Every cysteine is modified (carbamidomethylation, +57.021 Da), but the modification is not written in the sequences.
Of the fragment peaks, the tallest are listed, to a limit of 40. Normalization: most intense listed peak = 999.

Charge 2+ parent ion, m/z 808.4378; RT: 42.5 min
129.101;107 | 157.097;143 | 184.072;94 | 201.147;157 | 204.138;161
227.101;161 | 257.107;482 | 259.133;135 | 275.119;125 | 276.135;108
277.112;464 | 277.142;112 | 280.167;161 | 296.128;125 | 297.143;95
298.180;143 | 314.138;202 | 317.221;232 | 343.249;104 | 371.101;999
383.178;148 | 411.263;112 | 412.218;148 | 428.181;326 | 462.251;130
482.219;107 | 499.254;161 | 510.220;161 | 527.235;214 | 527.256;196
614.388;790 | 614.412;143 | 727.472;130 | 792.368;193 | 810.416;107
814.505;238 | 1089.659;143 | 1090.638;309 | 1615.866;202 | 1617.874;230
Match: SPENVFQSIPSLLGK 99%
Modifications: none; Bond coverage: 8 of 14; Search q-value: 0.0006; Stretches of unproven order: S1-E3, F6-Q7, P10-L12, G14-K15
Fragment annotation:
157.097,a2
204.138,y2
280.167,internal SIP-H2O
296.128,b3-H2O
298.180,internal SIP
314.138,b3
317.221,y3
411.263,internal IPSL
428.181,b4
499.254,a5
510.220,b5-NH3
527.256,b5
614.388,y6
727.472,y7
814.505,y8
1089.659,y10

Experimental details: The sample analysed here came from Schistosoma haematobium. Conditions of this sample: run type: fraction series; strain: Egyptian strain; extract: OFFGEL fraction, trypsin digest; fraction: 10. The proteins had been digested by trypsin. Analysis was carried out on TripleTOF 5600.